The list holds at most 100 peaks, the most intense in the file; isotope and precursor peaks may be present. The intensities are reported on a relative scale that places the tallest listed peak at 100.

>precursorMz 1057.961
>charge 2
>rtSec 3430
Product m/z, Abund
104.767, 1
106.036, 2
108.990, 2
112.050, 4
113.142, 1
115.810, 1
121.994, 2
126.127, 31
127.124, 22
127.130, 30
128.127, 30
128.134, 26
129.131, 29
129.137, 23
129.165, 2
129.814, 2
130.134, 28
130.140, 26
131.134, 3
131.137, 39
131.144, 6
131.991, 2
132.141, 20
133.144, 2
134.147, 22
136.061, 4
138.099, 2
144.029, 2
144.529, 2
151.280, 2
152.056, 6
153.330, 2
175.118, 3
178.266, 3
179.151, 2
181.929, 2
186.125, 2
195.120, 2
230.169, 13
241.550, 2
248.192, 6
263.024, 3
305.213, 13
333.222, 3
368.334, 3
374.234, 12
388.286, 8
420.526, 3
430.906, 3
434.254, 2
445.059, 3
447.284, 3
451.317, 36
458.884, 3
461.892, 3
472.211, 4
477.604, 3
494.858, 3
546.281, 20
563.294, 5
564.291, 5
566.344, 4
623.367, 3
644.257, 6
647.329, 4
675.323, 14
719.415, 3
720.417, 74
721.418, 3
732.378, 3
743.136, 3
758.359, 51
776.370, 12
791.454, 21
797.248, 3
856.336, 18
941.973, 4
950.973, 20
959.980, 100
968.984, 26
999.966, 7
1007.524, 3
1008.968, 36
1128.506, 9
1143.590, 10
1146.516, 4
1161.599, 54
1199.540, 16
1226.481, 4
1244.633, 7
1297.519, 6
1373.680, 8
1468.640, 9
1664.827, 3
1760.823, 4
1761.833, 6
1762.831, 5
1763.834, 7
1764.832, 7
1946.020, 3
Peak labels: 451.317 y(1) +K[TMTpro], 566.344 y(2) +D, 623.367 y(3) +G, 720.417 y(4) +P, 791.454 y(5) +A, 1007.524 y(7) +SE, 1161.599 y(9) +PG, 472.211 b(1) +[TMTpro]-S[Phospho], 644.257 b(3) +GD, 1143.590 y(9)-H2O, 1244.633 y(10)-H3PO4, 1373.680 y(11)-H3PO4, 546.281 b(3)-H3PO4, 675.323 b(4)-H3PO4, 856.336 b(5)-H3PO4, 1226.481 b(9)-H3PO4, 1297.519 b(10)-H3PO4, 1008.968 parent-H3PO4++, 305.213 whole tag, 126.127 reporter ion, 127.124 reporter ion, 127.130 reporter ion, 128.127 reporter ion, 128.134 reporter ion, 129.131 reporter ion, 129.137 reporter ion, 130.134 reporter ion, 130.140 reporter ion, 131.134 reporter ion, 131.137 reporter ion, 131.144 reporter ion, 132.141 reporter ion, 133.144 reporter ion, 134.147 reporter ion, 721.418 y(4) M+1
Best match: [TMTpro]-S[Phospho]GDET[Phospho]PGSEAPGDK[TMTpro]
Estimated confidence: very strong
Elemental formula: C69[13C]14H135N17[15N]4O38P2; Share of listed intensity explained: 60%; Bonds covered: 9 of 13; Precursor neutral mass: 2113.907 Da; Order not shown by the fragments: G2-D3, E4-T5, P6-G7, S8-E9

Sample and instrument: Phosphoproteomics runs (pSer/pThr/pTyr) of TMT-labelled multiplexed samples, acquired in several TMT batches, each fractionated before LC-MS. The sample: fraction: 1. Digestion: trypsin. These are HCD spectra.